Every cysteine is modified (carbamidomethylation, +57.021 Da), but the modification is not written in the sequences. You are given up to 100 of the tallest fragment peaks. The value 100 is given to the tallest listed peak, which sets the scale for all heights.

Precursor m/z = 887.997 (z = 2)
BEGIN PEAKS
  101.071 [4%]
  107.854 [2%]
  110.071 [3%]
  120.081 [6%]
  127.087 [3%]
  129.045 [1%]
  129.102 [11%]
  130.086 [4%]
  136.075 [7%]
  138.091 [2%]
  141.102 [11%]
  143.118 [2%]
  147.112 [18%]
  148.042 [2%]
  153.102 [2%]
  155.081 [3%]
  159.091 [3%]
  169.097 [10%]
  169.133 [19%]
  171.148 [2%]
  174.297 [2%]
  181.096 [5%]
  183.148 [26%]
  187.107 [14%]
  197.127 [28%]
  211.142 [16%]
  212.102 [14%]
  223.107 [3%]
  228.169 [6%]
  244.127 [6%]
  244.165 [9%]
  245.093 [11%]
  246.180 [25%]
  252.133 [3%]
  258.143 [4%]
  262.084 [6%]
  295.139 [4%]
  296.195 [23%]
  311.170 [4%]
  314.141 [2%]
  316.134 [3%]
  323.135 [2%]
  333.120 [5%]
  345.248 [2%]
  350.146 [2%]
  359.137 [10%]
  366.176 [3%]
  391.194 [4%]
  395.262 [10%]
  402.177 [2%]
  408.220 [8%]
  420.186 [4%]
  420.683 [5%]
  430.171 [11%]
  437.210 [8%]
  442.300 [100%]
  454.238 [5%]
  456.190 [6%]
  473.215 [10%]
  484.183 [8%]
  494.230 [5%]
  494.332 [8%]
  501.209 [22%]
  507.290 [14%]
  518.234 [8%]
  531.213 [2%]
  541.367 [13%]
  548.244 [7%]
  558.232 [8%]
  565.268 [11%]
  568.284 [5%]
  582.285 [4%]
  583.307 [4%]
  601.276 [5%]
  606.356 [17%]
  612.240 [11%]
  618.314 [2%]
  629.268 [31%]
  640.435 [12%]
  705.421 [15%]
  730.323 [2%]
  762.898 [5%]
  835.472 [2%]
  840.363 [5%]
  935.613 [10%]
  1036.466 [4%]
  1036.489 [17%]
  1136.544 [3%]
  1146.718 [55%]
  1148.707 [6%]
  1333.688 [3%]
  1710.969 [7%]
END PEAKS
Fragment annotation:
mz,ion
101.071,immonium Q
129.102,y1-H2O
130.086,y1-NH3
141.102,a2
147.112,y1
169.097,b2
169.133,internal-PV-CO
197.127,internal-PV
212.102,internal-PN
228.169,y2-H2O
245.093,internal-PM(+15.99)
246.180,y2
252.133,b3-CH4SO
262.084,internal-M(+15.99)N
296.195,internal-PVV
311.170,internal-NPV
316.134,b3
333.120,internal-M(+15.99)NA
345.248,y3
359.137,internal-PM(+15.99)N
366.176,b4-CH4SO
395.262,internal-PVVV
402.177,a4
408.220,internal-PNPV
430.171,b4
437.210,b5-CH4SO
442.300,y4
473.215,a5
484.183,b5-NH3
494.332,internal-PVVVV
501.209,b5
507.290,internal-PNPVV
541.367,y5
558.232,internal-PM(+15.99)NAQ
565.268,b6-CH4SO
601.276,a6
606.356,internal-PNPVVV
612.240,b6-NH3
629.268,b6
640.435,y6
840.363,b8
1036.489,b10
1146.718,y11
1333.688,b13
Top candidate: APM(+15.99)NAQPNPVVVVPVVK
Estimated probability: 0.99
Other possibilities: -
Calculated monoisotopic mass: 1773.9811 Da
Intensity explained: 72%
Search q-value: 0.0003
Residues whose order the peaks leave open: A1-P2, P7-N8, P9-V10

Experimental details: Proteolysis was carried out with trypsin. Instrument = Q Exactive. The peak lists were processed by MaxQuant, which moves fragments of known charge to their 1+ m/z.